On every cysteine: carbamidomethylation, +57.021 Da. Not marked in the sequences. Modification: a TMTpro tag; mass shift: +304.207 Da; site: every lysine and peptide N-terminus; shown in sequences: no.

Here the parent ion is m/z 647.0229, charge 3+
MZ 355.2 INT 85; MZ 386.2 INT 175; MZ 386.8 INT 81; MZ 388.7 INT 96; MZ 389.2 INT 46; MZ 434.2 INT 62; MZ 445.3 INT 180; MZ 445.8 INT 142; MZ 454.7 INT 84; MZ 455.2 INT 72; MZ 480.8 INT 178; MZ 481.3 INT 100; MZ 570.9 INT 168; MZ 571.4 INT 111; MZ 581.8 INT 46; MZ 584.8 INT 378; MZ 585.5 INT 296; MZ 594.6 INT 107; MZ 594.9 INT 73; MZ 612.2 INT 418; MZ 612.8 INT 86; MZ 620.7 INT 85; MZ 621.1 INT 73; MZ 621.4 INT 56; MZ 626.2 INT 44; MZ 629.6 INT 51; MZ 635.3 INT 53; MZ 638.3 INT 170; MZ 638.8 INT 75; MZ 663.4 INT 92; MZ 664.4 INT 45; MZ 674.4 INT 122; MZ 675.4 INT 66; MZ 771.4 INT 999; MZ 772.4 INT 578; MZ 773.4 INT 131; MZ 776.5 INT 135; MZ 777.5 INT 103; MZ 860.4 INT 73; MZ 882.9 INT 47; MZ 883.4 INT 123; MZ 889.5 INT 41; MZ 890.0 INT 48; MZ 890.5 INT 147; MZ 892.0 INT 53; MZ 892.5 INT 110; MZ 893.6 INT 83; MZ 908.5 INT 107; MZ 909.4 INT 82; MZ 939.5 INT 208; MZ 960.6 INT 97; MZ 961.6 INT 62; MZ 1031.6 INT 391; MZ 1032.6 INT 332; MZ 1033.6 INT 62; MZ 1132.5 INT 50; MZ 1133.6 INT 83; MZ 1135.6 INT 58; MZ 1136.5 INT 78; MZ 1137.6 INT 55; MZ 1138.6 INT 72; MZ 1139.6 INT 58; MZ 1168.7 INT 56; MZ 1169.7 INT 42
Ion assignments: 771.4 (y7), 772.4 (y7 iso1), 1031.6 (b7), 584.8 (b8^2), 386.2 (y7^2), 890.5 (y8-18), 776.5 (b4), 883.4 (b14^2), 674.4 (y6), 908.5 (y8), 960.6 (b6), 388.7 (y11^3 or b4^2), 663.4 (b3), 454.7 (y8^2), 638.8 (y12^2), 675.4 (y6 iso1), 961.6 (b6 iso1), 1168.7 (b8), 635.3 (a3), 664.4 (b3 iso1), 1169.7 (b8 iso1), 889.5 (b5)
Ranking:
  TQELLAAHPPATTER - 99%
Mods: only the fixed ones
Molecular formula: C78[13C]7H140N22[15N]2O27
Mass error: -1.4 ppm
Bond coverage: 8 of 14
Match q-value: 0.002
Protein: Putative acyl-CoA dehydrogenase (KY5_0787c, A0A291Q2U4)
Protein positions: 11-25
Residues whose order the peaks leave open: T1-E3, P10-E14

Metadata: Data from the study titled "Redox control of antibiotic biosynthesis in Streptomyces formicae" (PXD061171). The sample originates from Streptomyces formicae. Conditions of this sample: material: whole-cell biomass; medium: SFM agar; time: 5 days growth. Digestion: trypsin. Fragmentation: CID; instrument: Orbitrap Eclipse. Fragments were measured at unit resolution, so match them within 0.5 m/z.